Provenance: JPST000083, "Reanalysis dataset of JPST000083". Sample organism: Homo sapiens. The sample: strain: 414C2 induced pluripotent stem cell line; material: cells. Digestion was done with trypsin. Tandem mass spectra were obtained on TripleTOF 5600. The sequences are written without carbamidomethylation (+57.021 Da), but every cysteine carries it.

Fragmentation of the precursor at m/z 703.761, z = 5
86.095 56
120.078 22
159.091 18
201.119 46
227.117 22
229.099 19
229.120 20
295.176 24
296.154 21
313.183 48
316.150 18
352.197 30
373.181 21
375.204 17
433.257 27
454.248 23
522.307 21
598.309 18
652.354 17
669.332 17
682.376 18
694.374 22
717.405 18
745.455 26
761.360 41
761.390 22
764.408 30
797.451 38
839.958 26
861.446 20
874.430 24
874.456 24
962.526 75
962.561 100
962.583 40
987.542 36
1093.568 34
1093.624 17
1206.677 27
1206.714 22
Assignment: SREPQAKPQLDLSIDSLDLSCEEGTPLSITSK
Match confidence: tentative, 60%
Observed mass: 3513.769 Da
Assigned peaks:
m/z 86.095: immonium L/I
m/z 227.117: b2-NH3
m/z 373.181: b3
m/z 598.309: b5
m/z 669.332: b6
m/z 682.376: b12++
m/z 745.455: y7
m/z 761.390: y14++
m/z 839.958: b15++
m/z 874.456: b16-H2O++